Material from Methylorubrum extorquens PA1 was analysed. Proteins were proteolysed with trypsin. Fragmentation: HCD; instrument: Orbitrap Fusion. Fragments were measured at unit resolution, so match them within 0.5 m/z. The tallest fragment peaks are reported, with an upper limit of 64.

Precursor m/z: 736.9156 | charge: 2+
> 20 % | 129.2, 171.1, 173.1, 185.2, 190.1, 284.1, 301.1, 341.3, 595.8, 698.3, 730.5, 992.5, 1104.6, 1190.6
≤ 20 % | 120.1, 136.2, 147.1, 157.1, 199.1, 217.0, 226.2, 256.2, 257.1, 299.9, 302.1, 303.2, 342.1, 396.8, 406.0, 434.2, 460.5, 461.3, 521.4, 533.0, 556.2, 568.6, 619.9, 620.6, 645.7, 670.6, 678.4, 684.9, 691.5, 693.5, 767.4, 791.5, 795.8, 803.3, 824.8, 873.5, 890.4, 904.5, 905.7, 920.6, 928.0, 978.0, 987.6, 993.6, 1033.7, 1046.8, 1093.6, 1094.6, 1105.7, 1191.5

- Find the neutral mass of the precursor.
  First m/z − 1.00728, then × 2: 1471.817 Da.

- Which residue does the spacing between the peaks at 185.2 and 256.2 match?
  The gap comes to 71.0. The residue that fits is alanine (A), residue mass 71.0.

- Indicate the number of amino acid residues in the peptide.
  15 residues long.

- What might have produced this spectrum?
  * LAAIAENVAVAFGAR (confidence 99%)

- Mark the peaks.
  y(3) (303.2), y(5) (521.4), y(7) (691.5), y(9) (904.5), y(10) (1033.7), y(11) (1104.6), b(2) (185.2), b(3) (256.2), a(4) (341.3), y(1)-H2O or a(2) (157.1), immonium F (120.1), y(11) isotope (1105.7)